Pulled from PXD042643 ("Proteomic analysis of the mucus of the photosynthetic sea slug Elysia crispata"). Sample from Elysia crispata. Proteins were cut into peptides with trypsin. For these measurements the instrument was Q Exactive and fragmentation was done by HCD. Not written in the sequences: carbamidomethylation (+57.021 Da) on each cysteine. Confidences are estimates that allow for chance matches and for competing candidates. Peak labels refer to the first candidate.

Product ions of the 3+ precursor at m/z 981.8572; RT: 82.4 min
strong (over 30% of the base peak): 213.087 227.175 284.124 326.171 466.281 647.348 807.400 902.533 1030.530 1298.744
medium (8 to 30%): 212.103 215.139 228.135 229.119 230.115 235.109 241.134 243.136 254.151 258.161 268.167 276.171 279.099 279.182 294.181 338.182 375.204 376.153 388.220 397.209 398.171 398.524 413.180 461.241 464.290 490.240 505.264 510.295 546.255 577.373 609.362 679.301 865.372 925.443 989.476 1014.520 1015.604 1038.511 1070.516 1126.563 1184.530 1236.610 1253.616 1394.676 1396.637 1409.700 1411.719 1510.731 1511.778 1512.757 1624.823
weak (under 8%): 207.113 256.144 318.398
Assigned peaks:
m/z 228.135: b2
m/z 276.171: y2-H2O
m/z 294.181: y2
m/z 375.204: b3
m/z 464.290: y4
m/z 577.373: y5
m/z 902.533: y8
m/z 1015.604: y9
m/z 1126.563: b20²⁺
m/z 1298.744: y12
Likeliest peptide: QVFKPWEVSDLQTSPDALPLDLAVFK, 90%
Modifications: none
Elemental formula: C138H211N31O40
Theoretical neutral mass: 2942.5430 Da
Bond coverage: 9 of 25
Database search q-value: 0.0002
Source protein: Uncharacterized protein (RRG08_044810, A0AAE0ZXY7)
Location: 144-169
Taxon: Elysia crispata
Observed mass: 2942.550 Da
Residues whose order the peaks leave open: Q1-V2, K4-S14, P15-A17, P19-L20, A23-V24, F25-K26